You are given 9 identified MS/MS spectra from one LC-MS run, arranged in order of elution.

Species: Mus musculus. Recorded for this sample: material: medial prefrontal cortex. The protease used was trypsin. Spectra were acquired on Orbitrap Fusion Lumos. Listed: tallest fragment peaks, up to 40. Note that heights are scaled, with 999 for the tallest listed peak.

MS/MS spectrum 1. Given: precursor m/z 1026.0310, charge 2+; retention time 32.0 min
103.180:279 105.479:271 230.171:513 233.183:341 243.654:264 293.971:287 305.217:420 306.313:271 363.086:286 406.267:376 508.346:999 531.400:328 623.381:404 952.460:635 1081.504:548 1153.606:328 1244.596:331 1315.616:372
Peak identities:
508.35 y2
623.38 y3
406.27 b1
952.46 b6
1081.50 b7
1244.60 b8
1315.62 b9
305.22 cleaved tag
Rank 1: [TMTpro]-TQSTDDEYALDGK[TMTpro] 90%
Elemental formula: C75[13C]14H141N17[15N]4O33

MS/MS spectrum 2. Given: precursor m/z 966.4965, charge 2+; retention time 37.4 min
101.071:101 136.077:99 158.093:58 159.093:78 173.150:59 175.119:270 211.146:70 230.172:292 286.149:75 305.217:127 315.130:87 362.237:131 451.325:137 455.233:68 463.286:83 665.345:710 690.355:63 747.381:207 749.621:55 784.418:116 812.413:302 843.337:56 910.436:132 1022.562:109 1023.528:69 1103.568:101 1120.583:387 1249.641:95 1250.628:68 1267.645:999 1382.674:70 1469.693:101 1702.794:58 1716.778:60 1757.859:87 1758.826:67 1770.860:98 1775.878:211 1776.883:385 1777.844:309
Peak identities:
175.12 y1
690.36 y7
747.38 y8
910.44 y9
1023.53 y10
1120.58 y11
1267.65 y12
1382.67 y13
1469.69 y14
362.24 b1
463.29 b2
665.35 b4
812.41 b5
1022.56 b7
1757.86 b15
158.09 y1-NH3
286.15 y2-NH3
1249.64 y12-H2O
1250.63 y12-NH3
784.42 a5
211.15 int. PL
101.07 immonium Q
136.08 immonium Y
305.22 cleaved tag
Rank 1: [TMTpro]-GTSDFPLYGGGSSVQR 99%
Elemental formula: C78[13C]7H131N21[15N]2O28

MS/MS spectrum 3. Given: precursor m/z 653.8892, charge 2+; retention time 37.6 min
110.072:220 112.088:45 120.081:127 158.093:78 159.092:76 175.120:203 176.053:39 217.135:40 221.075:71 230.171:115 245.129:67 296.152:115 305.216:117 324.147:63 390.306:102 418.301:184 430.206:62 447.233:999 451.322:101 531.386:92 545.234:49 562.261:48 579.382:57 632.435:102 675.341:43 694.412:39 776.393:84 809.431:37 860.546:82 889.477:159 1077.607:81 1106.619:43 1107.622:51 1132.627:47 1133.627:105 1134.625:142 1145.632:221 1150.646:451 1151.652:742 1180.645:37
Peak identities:
175.12 y1
447.23 y5
562.26 y6
675.34 y7
776.39 y8
889.48 y9
418.30 b1
531.39 b2
632.44 b3
860.55 b5
158.09 y1-NH3
430.21 y5-NH3
545.23 y6-NH3
390.31 a1
112.09 immonium R-NH3
305.22 cleaved tag
Rank 1: [TMTpro]-ILTIDGGGTR 99%
Elemental formula: C50[13C]7H100N14[15N]2O18

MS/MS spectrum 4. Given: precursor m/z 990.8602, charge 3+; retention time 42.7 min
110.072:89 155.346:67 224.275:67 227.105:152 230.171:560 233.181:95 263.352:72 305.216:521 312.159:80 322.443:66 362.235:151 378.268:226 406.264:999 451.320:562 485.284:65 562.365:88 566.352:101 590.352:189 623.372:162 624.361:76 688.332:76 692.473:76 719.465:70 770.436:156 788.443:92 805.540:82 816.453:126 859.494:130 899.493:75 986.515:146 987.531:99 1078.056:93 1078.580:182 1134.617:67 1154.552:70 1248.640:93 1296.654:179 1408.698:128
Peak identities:
451.32 y1
566.35 y2
623.37 y3
770.44 y4
899.49 y5
986.52 y6
1296.65 y8
1078.06 y13++
406.26 b1
590.35 b3
816.45 b5
378.27 a1
562.37 a3
227.11 int. PE
312.16 int. PVD
859.49 int. PVDK[TMTpro]D
305.22 cleaved tag
Rank 1: [TMTpro]-TPSPEPVDK[TMTpro]DFYSEFGDK[TMTpro] 99%
Elemental formula: C117[13C]21H207N23[15N]6O42

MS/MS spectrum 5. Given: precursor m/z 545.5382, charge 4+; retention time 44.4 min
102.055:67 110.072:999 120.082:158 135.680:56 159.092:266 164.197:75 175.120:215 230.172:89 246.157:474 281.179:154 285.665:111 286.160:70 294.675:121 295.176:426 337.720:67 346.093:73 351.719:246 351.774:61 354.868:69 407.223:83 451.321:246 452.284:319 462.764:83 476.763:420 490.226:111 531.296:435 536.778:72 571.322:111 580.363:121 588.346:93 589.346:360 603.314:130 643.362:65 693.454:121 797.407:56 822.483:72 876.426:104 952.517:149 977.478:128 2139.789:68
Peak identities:
175.12 y1
246.16 y2
490.23 y4
603.31 y5
876.43 y7
977.48 y8
952.52 b5
476.76 b5++
536.78 b6-NH3++
643.36 b8-H2O++
102.06 immonium E
110.07 immonium H
120.08 immonium F
159.09 immonium W
Rank 1: [TMTpro]-RETFNHLTSWLEDAR 99%
Elemental formula: C90[13C]7H148N26[15N]2O29

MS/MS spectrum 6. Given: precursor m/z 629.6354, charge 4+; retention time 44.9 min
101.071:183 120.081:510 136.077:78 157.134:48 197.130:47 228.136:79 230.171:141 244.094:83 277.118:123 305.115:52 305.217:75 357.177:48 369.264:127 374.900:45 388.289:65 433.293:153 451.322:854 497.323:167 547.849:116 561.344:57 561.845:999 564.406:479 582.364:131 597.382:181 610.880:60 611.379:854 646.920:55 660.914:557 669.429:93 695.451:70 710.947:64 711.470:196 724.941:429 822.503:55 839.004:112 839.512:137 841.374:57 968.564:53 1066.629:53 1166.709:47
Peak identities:
451.32 y1
564.41 y2
711.47 y3
369.26 b1++
433.29 b2++
497.32 b3++
561.85 b4++
611.38 b5++
660.91 b6++
724.94 b7++
839.00 b9++
822.50 y4-NH3
228.14 int. VQ
244.09 int. DQ
357.18 int. QEV
101.07 immonium Q
120.08 immonium F
305.22 cleaved tag
839.51 b9++ isotope
Rank 1: [TMTpro]-K[TMTpro]QQEVVQIDQFLK[TMTpro] 99%
Elemental formula: C96[13C]21H194N22[15N]6O31

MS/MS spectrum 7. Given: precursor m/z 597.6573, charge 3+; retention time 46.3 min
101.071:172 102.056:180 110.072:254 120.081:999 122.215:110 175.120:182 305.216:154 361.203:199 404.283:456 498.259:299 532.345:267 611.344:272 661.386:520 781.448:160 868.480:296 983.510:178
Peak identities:
175.12 y1
361.20 y2
498.26 y3
611.34 y4
781.45 y6
868.48 y7
983.51 y8
404.28 b1
532.35 b2
661.39 b3
101.07 immonium Q
102.06 immonium E
110.07 immonium H
120.08 immonium F
305.22 cleaved tag
Rank 1: [TMTpro]-VQEFDSGLLHWR 99%
Elemental formula: C76[13C]7H124N20[15N]2O22

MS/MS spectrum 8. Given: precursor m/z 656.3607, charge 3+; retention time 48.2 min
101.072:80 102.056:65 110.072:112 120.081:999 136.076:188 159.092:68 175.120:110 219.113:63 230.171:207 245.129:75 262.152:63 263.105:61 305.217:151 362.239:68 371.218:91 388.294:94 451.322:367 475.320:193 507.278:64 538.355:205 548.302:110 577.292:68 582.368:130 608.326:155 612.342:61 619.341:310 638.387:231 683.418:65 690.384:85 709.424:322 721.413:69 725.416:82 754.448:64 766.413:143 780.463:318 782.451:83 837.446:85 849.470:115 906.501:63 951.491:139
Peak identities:
175.12 y1
262.15 y2
577.29 y5
690.38 y6
507.28 b2
608.33 b3
721.41 b4
849.47 b5
245.13 y2-NH3
101.07 immonium Q
102.06 immonium E
305.22 cleaved tag
Rank 1: [TMTpro]-SDTLQISDLLVSESR 90%
Elemental formula: C77[13C]7H144N20[15N]2O31

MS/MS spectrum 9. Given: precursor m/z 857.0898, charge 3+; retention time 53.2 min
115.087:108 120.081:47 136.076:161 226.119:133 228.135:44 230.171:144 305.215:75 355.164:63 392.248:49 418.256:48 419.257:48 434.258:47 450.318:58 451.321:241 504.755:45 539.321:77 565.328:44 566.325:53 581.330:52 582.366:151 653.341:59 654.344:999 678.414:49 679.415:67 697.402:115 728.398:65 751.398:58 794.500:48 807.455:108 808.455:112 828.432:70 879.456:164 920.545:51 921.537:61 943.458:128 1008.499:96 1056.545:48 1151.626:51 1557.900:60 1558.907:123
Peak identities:
451.32 y1
582.37 y2
828.43 y4
943.46 y5
1056.55 y6
392.25 b1
539.32 b2
654.34 b3
751.40 b4
879.46 b5
1008.50 b6
226.12 int. PQ
228.14 int. NL
355.16 int. PQE
120.08 immonium F
136.08 immonium Y
305.22 cleaved tag
Rank 1: [TMTpro]-SFDPQENLDYLDMDMK[TMTpro] 99%
Elemental formula: C100[13C]14H175N21[15N]4O37S2
Probable co-eluting peptide: [TMTpro]-NFLELTELK[TMTpro] [z=2] - b2 566.33, b3 679.42, y4 794.50, b4 808.46, b5 921.54, b7 1151.63